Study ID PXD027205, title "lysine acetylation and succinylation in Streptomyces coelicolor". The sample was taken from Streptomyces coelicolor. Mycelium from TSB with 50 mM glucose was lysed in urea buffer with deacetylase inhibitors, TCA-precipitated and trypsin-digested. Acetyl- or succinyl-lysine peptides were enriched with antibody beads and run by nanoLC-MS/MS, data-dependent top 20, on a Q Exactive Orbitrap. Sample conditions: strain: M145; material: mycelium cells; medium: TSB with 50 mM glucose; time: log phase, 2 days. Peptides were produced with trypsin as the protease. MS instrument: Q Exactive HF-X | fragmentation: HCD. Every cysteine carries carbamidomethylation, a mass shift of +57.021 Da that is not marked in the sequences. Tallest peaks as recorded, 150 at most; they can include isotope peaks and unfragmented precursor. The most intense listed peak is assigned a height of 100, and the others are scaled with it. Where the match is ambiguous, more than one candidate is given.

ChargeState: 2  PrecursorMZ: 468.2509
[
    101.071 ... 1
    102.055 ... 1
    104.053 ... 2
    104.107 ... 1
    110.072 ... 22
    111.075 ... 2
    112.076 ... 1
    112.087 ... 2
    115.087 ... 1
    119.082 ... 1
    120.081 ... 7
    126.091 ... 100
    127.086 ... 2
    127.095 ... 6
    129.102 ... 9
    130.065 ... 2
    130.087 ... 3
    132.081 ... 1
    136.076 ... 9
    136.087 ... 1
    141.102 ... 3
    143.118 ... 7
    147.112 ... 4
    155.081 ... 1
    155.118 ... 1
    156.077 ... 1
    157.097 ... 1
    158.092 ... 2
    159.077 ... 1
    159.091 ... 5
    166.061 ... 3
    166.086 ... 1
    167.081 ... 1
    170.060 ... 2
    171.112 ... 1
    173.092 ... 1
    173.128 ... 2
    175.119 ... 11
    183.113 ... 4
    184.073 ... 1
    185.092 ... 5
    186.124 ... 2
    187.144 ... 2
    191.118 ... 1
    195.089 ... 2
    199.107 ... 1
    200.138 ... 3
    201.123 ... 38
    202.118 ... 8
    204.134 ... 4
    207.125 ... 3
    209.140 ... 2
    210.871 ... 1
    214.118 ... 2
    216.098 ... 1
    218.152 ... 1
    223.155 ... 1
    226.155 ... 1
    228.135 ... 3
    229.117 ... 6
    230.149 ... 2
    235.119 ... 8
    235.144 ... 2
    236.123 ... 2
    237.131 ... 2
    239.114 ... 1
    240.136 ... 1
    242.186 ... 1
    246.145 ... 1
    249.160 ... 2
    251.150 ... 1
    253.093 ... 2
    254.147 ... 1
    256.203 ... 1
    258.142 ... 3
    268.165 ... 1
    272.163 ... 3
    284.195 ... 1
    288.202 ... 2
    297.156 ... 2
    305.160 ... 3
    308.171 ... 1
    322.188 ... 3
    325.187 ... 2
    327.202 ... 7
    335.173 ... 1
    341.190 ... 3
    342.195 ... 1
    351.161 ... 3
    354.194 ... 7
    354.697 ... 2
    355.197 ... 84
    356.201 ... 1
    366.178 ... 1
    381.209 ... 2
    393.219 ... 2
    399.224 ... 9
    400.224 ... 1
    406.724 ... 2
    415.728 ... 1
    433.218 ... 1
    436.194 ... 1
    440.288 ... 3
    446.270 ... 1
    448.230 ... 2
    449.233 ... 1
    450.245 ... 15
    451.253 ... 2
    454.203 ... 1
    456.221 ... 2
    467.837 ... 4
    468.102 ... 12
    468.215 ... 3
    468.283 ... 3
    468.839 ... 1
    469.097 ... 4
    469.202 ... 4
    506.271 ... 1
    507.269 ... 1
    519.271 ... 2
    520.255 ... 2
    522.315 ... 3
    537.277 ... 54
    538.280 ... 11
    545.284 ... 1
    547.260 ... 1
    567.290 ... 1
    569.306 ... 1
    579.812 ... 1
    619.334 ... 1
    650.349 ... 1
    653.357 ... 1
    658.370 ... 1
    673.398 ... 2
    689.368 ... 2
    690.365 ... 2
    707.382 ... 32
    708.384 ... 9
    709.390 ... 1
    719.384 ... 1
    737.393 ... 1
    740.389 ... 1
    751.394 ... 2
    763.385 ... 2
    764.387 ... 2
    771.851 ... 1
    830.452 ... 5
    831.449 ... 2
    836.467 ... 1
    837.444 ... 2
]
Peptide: DLK[+42.0106]SGAFR
ID confidence: near certain
PTMs: acetylation on K3
Molecular formula: C41H66N12O13
Calculated monoisotopic mass: 934.4872 Da
Intensity explained: 49%
Backbone bonds with an ion: 6 of 7
Cleavage: one end was not made by the enzyme
Peak labels:
112.087,Imm-R-NH3
120.081,Imm-F
126.091,Imm-K(ac)-NH3
127.095,Imm-K(ac)-NH3 isotope
143.118,Imm-K(ac)
158.092,y1-NH3
175.119,y1
201.123,a2
216.098,int SGA
229.117,b2
235.119,b4-NH3²⁺
305.160,y2-NH3
322.188,y2
354.194,y6²⁺
354.697,y6²⁺ isotope
381.209,b3-H2O
393.219,y3
399.224,b3
400.224,b3 isotope
433.218,y4-NH3
450.245,y4
519.271,y5-H2O
520.255,y5-NH3
537.277,y5
538.280,y5 isotope
689.368,y6-H2O
707.382,y6
708.384,y6 isotope
709.390,y6 2nd isotope